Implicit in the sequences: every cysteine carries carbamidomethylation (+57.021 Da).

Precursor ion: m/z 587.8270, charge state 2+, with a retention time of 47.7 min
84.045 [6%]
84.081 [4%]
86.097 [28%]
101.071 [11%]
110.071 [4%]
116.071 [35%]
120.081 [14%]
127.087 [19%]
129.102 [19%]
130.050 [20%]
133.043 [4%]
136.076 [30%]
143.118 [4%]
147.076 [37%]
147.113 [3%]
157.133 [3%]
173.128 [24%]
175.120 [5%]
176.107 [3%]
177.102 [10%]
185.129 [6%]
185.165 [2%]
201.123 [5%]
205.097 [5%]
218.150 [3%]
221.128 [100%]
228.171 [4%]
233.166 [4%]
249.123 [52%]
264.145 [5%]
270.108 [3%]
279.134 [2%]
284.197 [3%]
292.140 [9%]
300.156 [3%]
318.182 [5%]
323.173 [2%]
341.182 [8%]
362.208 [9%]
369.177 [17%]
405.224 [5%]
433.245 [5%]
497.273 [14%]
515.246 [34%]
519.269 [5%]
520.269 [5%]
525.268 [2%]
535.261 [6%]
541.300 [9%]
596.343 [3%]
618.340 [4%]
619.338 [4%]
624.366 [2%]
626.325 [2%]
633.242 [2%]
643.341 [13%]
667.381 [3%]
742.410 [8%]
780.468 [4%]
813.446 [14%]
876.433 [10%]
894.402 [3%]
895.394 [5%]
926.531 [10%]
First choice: TFLAVKPDGVQ
Match confidence: almost certain
Formula: C54H87N13O16
Error: +0.1 ppm
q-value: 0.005
Cleavage: one end was not made by the enzyme
Peaks accounted for: y1 147.076, y5 515.246, y6 643.341, y7 742.410, y8 813.446, y9 926.531, b2 249.123, b3 362.208, b4 433.245, y1-17 130.050, a2 221.128, internal-LA-28 157.133, internal-LA 185.129, internal-VK 228.171, internal-PDG 270.108, internal-LAV 284.197, internal-KPD 341.182, internal-PDGV 369.177, immonium Q-17 84.045, immonium K-17 84.081, immonium L/I 86.097, immonium Q 101.071, immonium F 120.081

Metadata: Conditions of this sample: organism: Leucoraja erinacea (little skate); material: ampullae of Lorenzini hydrogel; extract: tryptic digest, MCX solid phase extraction. Proteins were cut into peptides with trypsin. The experiment used HCD for fragmentation.